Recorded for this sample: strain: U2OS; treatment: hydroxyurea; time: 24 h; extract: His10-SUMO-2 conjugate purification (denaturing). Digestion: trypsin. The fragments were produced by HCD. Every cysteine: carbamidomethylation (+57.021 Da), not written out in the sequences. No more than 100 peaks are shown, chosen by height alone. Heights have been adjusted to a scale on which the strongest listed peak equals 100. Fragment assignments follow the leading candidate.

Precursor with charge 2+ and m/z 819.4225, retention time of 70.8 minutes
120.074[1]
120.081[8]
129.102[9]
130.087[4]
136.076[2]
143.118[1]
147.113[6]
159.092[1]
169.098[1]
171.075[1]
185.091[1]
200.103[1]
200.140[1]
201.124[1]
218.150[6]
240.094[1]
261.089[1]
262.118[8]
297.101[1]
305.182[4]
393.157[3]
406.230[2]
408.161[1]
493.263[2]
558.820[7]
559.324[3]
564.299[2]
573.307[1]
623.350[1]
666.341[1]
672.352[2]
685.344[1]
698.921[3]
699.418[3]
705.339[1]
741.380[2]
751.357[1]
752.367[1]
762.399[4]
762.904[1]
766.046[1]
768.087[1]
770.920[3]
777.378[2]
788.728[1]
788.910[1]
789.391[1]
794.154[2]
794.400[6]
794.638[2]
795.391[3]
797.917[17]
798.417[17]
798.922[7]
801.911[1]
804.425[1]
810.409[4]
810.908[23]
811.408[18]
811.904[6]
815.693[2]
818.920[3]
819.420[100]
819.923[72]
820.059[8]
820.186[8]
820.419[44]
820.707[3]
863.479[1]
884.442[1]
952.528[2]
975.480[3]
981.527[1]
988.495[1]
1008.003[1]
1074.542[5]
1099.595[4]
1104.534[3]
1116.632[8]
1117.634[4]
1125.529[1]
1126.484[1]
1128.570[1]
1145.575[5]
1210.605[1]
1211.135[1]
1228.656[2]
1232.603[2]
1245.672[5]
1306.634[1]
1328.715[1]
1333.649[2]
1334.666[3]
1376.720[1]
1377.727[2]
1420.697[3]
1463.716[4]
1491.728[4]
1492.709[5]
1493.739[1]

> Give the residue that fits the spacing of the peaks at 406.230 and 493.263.
Gap of 87.033 observed, consistent with residue mass 87.032 for serine (S).

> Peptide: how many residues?
Number of residues: 15.

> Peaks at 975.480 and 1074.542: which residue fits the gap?
The two peaks differ by 99.062; this matches valine (V), residue mass 99.068.

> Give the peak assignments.
147.113 y1
218.150 y2
305.182 y3
406.230 y4
493.263 y5
564.299 y6
1116.632 y11
558.820 y11(2+)
1245.672 y12
623.350 y12(2+)
1376.720 y13
762.399 y14(2+)
262.118 b2
393.157 b3
975.480 b8
1074.542 b9
1145.575 b10
1232.603 b11
1333.649 b12
1420.697 b13
1491.728 b14
129.102 y1-18
130.087 y1-17
200.140 y2-18
201.124 y2-17
1228.656 y12-17
810.409 precursor-18(2+)
810.908 precursor-17(2+)
819.420 precursor(2+)
261.089 int. ME
408.161 int. FME
120.081 imm(F)
559.324 y11(2+) iso1
762.904 y14(2+) iso1
811.408 precursor-17(2+) iso1
811.904 precursor-17(2+) iso2
819.923 precursor(2+) iso1
820.419 precursor(2+) iso2
1117.634 y11 iso1
1377.727 y13 iso1

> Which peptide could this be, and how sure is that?
- [Carbamyl]-AFMEPLRSVASTSAK, 95%